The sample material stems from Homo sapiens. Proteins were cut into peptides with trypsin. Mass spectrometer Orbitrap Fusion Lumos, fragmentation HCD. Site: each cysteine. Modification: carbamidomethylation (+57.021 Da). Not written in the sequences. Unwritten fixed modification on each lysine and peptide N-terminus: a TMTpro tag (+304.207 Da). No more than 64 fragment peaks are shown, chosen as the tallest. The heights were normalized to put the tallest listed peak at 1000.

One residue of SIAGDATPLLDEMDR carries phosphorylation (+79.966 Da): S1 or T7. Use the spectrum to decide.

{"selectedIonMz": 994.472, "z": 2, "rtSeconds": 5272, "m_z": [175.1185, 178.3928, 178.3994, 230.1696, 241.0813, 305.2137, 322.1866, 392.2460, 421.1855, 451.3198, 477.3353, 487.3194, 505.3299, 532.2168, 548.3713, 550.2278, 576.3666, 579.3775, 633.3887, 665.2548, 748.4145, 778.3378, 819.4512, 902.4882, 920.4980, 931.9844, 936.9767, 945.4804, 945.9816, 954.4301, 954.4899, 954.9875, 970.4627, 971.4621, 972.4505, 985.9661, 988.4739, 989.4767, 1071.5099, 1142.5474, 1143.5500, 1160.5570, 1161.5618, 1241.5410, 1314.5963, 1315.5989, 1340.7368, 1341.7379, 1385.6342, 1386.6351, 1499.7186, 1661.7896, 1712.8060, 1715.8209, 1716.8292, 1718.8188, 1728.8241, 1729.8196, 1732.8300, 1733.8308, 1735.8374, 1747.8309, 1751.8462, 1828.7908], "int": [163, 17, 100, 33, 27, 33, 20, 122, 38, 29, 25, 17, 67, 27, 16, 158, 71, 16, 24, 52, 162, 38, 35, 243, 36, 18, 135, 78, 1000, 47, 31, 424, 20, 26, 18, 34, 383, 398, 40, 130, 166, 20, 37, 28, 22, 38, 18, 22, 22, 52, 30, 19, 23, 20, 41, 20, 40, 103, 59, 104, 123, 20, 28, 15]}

Modification site T7, peptide SIAGDAT(ph)PLLDEMDR. It is T7, and not S1, that fits b1 at 392.2460, b3 at 576.3666 and b5 at 748.4145.

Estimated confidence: 0.99
Peak annotations: y1 = 175.1185, intact tag = 305.2137, b1 = 392.2460, y3 = 421.1855, a2 = 477.3353, b2-H2O = 487.3194, b2 = 505.3299, y4-H2O = 532.2168, a3 = 548.3713, y4 = 550.2278, b3 = 576.3666, b4 = 633.3887, y5 = 665.2548, b5 = 748.4145, y6 = 778.3378, b6 = 819.4512, b7-H3PO4 = 902.4882, prec-H3PO4^2+ = 945.4804, y8-H2O = 970.4627, y8 = 988.4739, y8 iso1 = 989.4767, y9-H3PO4 = 1071.5099, y10-H3PO4 = 1142.5474, y10-H3PO4 iso1 = 1143.5500, y12-H3PO4 = 1314.5963, b11-H3PO4 = 1340.7368, b11-H3PO4 iso1 = 1341.7379, y13-H3PO4 = 1385.6342